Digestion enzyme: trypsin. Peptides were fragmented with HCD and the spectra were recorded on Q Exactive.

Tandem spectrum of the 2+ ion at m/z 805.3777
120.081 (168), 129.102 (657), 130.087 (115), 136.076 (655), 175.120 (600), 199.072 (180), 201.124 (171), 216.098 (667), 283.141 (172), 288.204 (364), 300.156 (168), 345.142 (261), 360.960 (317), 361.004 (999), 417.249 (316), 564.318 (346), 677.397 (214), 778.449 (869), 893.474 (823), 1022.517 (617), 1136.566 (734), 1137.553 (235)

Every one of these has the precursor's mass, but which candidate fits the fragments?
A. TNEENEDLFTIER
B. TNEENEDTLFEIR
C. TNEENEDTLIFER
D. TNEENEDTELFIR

Which one? B, TNEENEDTLFEIR.

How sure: 0.99
Ions assigned: [(778.449, "y6"), (893.474, "y7"), (1136.566, "y9"), (216.098, "b2"), (1022.517, "y8"), (175.120, "y1"), (288.204, "y2"), (564.318, "y4"), (417.249, "y3"), (345.142, "b3"), (677.397, "y5"), (199.072, "b2-NH3"), (120.081, "Imm-F")]